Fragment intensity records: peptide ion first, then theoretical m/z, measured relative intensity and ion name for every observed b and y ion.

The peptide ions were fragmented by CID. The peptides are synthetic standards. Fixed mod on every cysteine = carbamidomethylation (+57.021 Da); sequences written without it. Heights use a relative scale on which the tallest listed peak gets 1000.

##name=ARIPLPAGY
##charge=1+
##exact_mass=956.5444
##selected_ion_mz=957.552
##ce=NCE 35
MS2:
310.140	31 = y3
341.230	149 = b3
407.193	1000 = y4
438.282	18 = b4
520.277	56 = y5
551.366	243 = b5
617.329	363 = y6
648.419	26 = b6
719.456	93 = b7
730.413	220 = y7
776.478	366 = b8
886.515	40 = y8

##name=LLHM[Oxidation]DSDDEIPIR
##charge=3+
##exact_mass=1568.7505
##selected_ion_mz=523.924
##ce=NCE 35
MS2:
175.119	19 = y1
193.132	75 = y3 2+
227.175	8 = b2
249.674	27 = y4 2+
256.138	1 = b4 2+
288.203	23 = y2
313.652	3 = b5 2+
314.195	7 = y5 2+
357.168	12 = b6 2+
364.234	8 = b3
371.708	17 = y6 2+
385.256	1000 = y3
414.681	68 = b7 2+
429.222	8 = y7 2+
472.195	129 = b8 2+
472.738	66 = y8 2+
498.340	161 = y4
511.270	19 = b4
530.251	1 = y9 2+
536.716	212 = b9 2+
593.258	591 = b10 2+
603.769	5 = y10 2+
626.297	13 = b5
627.382	72 = y5
641.785	6 = b11 2+
672.298	18 = y11 2+
698.327	10 = b12 2+
713.329	15 = b6
728.840	4 = y12 2+
742.409	33 = y6
828.356	42 = b7
857.436	13 = y7
943.383	24 = b8
944.468	13 = y8
1059.495	1 = y9
1072.425	200 = b9
1185.509	32 = b10

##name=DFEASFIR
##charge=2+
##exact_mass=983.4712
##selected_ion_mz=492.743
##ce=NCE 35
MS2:
175.119	145 = y1
263.103	343 = b2
288.203	169 = y2
297.174	8 = y5 2+
392.145	327 = b3
435.229	411 = y7 2+
435.271	411 = y3
463.182	397 = b4
522.303	706 = y4
550.214	119 = b5
593.341	858 = y5
697.283	71 = b6
722.383	1000 = y6
810.367	98 = b7
869.452	7 = y7

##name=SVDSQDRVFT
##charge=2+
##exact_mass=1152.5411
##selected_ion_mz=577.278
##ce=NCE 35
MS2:
187.108	59 = b2
267.134	376 = y2
302.135	42 = b3
319.169	2 = y5 2+
366.202	20 = y3
383.198	4 = y6 2+
389.167	37 = b4
394.680	6 = b7 2+
444.215	79 = b8 2+
484.228	91 = y8 2+
517.749	930 = b9 2+
522.303	54 = y4
533.762	40 = y9 2+
632.252	38 = b6
637.330	157 = y5
765.389	65 = y6
788.353	102 = b7
852.421	115 = y7
887.422	1000 = b8
967.448	421 = y8
1034.490	173 = b9
1066.516	1 = y9

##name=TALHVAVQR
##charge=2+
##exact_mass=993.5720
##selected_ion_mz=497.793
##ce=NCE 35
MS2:
173.092	89 = b2
175.119	55 = y1
212.121	8 = b4 2+
237.145	87 = y4 2+
286.176	40 = b3
297.174	1 = b6 2+
303.178	76 = y2
346.708	12 = b7 2+
355.209	1000 = y6 2+
402.246	256 = y3
410.737	5 = b8 2+
411.751	765 = y7 2+
423.235	331 = b4
447.269	125 = y8 2+
473.283	917 = y4
522.303	313 = b5
572.352	870 = y5
593.341	93 = b6
692.409	52 = b7
709.410	425 = y6
820.468	43 = b8
822.494	117 = y7
893.532	3 = y8

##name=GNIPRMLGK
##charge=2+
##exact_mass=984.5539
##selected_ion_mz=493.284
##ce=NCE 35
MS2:
147.113	21 = y1
172.072	195 = b2
204.134	57 = y2
285.156	65 = b3
317.218	15 = y3
351.210	166 = y6 2+
382.208	5 = b4
407.752	181 = y7 2+
420.231	9 = b8 2+
448.259	17 = y4
464.773	48 = y8 2+
538.310	16 = b5
604.360	27 = y5
669.350	39 = b6
701.413	1000 = y6
782.434	178 = b7
814.497	42 = y7
839.456	128 = b8

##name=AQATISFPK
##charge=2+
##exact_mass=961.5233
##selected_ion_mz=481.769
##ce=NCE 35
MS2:
147.113	6 = y1
200.103	359 = b2
244.166	136 = y2
271.140	139 = b3
296.179	1 = y5 2+
372.188	37 = b4
382.221	13 = y7 2+
391.234	107 = y3
446.250	63 = y8 2+
478.266	1 = y4
485.272	1 = b5
572.304	33 = b6
591.350	93 = y5
692.398	302 = y6
719.372	29 = b7
763.435	1000 = y7
816.425	7 = b8
891.493	1 = y8

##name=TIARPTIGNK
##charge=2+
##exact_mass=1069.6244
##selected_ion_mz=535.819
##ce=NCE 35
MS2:
215.139	270 = b2
261.156	164 = y2
270.169	14 = b5 2+
286.176	52 = b3
315.184	23 = y6 2+
318.177	358 = y3
377.235	44 = b7 2+
393.235	62 = y7 2+
405.745	56 = b8 2+
428.754	366 = y8 2+
431.261	180 = y4
442.277	622 = b4
462.767	172 = b9 2+
485.296	289 = y9 2+
539.330	27 = b5
629.362	515 = y6
640.378	303 = b6
753.462	722 = b7
785.463	156 = y7
810.483	566 = b8
856.500	1000 = y8
924.526	771 = b9
969.584	18 = y9